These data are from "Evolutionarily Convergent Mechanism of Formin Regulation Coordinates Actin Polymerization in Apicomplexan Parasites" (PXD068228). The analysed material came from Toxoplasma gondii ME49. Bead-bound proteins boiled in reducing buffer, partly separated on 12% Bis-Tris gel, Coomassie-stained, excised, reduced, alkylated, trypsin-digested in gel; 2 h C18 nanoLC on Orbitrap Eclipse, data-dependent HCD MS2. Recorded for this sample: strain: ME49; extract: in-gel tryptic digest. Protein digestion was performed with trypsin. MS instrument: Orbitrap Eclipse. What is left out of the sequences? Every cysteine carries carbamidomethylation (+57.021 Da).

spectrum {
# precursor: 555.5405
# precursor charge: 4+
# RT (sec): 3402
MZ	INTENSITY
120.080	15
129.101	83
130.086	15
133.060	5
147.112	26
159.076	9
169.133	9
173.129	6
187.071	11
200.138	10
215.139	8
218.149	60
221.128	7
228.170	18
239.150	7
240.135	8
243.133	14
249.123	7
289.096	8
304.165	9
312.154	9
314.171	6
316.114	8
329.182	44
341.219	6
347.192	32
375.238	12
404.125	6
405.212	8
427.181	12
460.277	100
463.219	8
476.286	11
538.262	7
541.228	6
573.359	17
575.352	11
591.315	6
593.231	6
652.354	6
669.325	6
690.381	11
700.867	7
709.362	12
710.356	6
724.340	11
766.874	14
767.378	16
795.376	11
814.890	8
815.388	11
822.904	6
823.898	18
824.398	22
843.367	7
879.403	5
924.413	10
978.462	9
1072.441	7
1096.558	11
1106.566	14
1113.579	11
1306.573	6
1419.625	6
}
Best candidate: VKFTVDCQKPVDDNIIEAK
Estimated confidence: 99%
Chemical formula: C97H159N25O32S
Theoretical neutral mass: 2218.1304 Da
Error: +1.1 ppm
Share of listed intensity explained: 79%
Cleavages seen: 14 of 18
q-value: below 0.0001
Protein's organism: Toxoplasma gondii
Neutral mass: 2218.133 Da
Annotated peaks: 120.080 -> immonium F | 129.101 -> y1-H2O | 130.086 -> y1-NH3 | 147.112 -> y1 | 200.138 -> y2-H2O | 215.139 -> IE-CO internal | 218.149 -> y2 | 221.128 -> FT-CO internal | 228.170 -> b2 | 243.133 -> IE internal | 249.123 -> FT internal | 289.096 -> CQ internal | 312.154 -> PVD internal | 314.171 -> IEA internal | 329.182 -> y3-H2O | 341.219 -> NII internal | 347.192 -> y3 | 375.238 -> b3 | 404.125 -> DCQ internal | 427.181 -> PVDD internal | 460.277 -> y4 | 463.219 -> FTVD internal | 476.286 -> b4 | 541.228 -> PVDDN internal | 573.359 -> y5 | 575.352 -> b5 | 690.381 -> b6 | 709.362 -> b12++ | 766.874 -> b13++ | 767.378 -> b13++ isotope | 814.890 -> b14-H2O++ | 815.388 -> b14-NH3++ | 822.904 -> y14++ | 823.898 -> b14++ | 824.398 -> b14++ isotope | 978.462 -> b8 | 1096.558 -> y10-NH3 | 1106.566 -> b9 | 1113.579 -> y10